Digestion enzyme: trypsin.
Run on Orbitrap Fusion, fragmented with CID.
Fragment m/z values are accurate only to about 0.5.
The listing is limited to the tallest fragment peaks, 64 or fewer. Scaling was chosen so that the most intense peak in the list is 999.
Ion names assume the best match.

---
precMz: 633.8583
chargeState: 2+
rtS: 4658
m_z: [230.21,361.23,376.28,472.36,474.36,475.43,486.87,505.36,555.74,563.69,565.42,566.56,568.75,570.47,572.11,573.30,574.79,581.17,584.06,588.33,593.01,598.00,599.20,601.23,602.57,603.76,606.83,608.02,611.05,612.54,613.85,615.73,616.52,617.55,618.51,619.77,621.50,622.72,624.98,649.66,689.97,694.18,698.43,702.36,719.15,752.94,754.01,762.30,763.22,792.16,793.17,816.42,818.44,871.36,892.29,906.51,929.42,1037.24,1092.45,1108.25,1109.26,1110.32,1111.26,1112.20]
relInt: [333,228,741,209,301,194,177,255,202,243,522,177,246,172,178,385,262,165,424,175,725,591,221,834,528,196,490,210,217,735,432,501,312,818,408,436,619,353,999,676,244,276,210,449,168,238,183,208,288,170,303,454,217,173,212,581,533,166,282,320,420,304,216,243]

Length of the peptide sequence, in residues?
Length: 8 residues.

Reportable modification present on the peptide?
Yes, as follows: a TMT 6/10/11-plex tag on the N-terminus.

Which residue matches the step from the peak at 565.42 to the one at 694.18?
gap=128.76; residue=glutamate (E); residue mass=129.04

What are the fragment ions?
565.42 is y4+ | 694.18 is y5+ | 906.51 is y7+ | 361.23 is b1+ | 474.36 is b2+ | 573.30 is b3+ | 702.36 is b4+ | 816.42 is b5+ | 929.42 is b6+ | 1092.45 is b7+ | 624.98 is precursor-H2O++ | 566.56 is y4+ isotope

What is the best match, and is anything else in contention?
[TMT6plex]-MLVENLYR
Certainty: almost certain, 99%

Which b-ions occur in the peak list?
b1, b2, b3, b4, b5, b6 and b7.

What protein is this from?
Torsin-3A (TOR3A, Q9H497), residues 179 to 186.

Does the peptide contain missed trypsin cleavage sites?
No site was missed.

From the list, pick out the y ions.
y4, y5 and y7.